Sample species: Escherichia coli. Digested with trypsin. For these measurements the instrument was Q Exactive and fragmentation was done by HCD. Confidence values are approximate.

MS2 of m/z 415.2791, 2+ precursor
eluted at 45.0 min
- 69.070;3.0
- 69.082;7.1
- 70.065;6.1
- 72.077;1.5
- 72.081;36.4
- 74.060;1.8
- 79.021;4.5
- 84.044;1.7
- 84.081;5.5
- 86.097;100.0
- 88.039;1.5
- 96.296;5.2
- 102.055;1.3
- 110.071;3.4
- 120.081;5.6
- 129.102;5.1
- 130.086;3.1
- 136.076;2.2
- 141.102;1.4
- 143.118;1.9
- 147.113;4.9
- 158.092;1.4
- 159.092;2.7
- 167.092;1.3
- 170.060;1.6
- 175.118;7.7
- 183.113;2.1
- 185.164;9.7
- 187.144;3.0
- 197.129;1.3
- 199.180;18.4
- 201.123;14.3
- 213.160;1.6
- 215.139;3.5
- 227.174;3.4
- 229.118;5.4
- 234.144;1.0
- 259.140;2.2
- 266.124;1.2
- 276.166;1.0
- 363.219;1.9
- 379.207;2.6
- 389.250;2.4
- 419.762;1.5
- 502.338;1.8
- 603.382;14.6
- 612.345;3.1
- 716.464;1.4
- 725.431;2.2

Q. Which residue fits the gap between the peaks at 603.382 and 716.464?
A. The spacing of 113.082 matches leucine or isoleucine (L/I), whose residue mass is 113.084.

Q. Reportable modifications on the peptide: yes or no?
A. The answer is no.

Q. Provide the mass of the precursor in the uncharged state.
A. (m/z − 1.00728) × 2 = 828.544 Da.

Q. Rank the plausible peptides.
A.
1) IITLLTR, 95%

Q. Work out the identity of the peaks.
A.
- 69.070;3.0 unassigned
- 69.082;7.1 unassigned
- 70.065;6.1 unassigned
- 72.077;1.5 unassigned
- 72.081;36.4 unassigned
- 74.060;1.8 imm T
- 79.021;4.5 unassigned
- 84.044;1.7 unassigned
- 84.081;5.5 unassigned
- 86.097;100.0 imm L/I
- 88.039;1.5 unassigned
- 96.296;5.2 unassigned
- 102.055;1.3 unassigned
- 110.071;3.4 unassigned
- 120.081;5.6 unassigned
- 129.102;5.1 unassigned
- 130.086;3.1 unassigned
- 136.076;2.2 unassigned
- 141.102;1.4 unassigned
- 143.118;1.9 unassigned
- 147.113;4.9 unassigned
- 158.092;1.4 y1-NH3
- 159.092;2.7 unassigned
- 167.092;1.3 unassigned
- 170.060;1.6 unassigned
- 175.118;7.7 y1
- 183.113;2.1 unassigned
- 185.164;9.7 unassigned
- 187.144;3.0 internal IT-CO
- 197.129;1.3 internal IT-H2O
- 199.180;18.4 a2
- 201.123;14.3 unassigned
- 213.160;1.6 unassigned
- 215.139;3.5 internal IT
- 227.174;3.4 b2
- 229.118;5.4 unassigned
- 234.144;1.0 unassigned
- 259.140;2.2 y2-NH3
- 266.124;1.2 unassigned
- 276.166;1.0 y2
- 363.219;1.9 unassigned
- 379.207;2.6 unassigned
- 389.250;2.4 y3
- 419.762;1.5 unassigned
- 502.338;1.8 y4
- 603.382;14.6 y5
- 612.345;3.1 unassigned
- 716.464;1.4 y6
- 725.431;2.2 unassigned

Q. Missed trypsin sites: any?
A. No, none.